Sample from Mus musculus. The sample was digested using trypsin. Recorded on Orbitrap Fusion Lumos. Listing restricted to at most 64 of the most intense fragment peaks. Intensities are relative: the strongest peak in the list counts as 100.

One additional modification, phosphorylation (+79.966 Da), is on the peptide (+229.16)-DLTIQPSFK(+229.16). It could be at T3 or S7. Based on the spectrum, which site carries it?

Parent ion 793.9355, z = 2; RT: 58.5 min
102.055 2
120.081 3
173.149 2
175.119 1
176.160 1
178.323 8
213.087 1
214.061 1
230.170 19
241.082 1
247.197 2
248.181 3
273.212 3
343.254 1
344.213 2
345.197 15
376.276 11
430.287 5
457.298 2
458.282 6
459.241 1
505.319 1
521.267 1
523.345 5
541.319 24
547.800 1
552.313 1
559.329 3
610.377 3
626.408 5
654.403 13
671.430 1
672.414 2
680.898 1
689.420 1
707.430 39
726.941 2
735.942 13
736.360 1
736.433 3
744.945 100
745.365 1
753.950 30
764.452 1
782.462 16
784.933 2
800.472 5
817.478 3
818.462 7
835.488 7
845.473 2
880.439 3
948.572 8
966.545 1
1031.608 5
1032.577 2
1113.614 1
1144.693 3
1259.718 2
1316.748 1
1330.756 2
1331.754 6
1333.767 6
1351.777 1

Putting the modification on T3 matches y4+ at 707.430, y5+ at 835.488 and y6+ at 948.572; putting it on S7 does not. The modification lies on T3, hence (+229.16)-DLT(+79.97)IQPSFK(+229.16).

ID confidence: very high, 99%
Ion assignments: 744.945 parent-H3PO4++ | 707.430 y4+ | 541.319 b3-H3PO4+ | 230.170 whole tag | 782.462 b5-H3PO4+ | 345.197 b1+ | 654.403 b4-H3PO4+ | 376.276 y1+ | 948.572 y6+ | 835.488 y5+ | 818.462 y5-NH3+ | 458.282 b2+ | 523.345 y2+ | 1031.608 y7-H3PO4+ | 430.287 a2+ | 1144.693 y8-H3PO4+ | 610.377 y3+ | 817.478 y5-H2O+ | 120.081 immonium F | 880.439 b5+ | 784.933 parent-H2O++ | 689.420 y4-H2O+ | 966.545 b7-H3PO4+ | 1113.614 b8-H3PO4+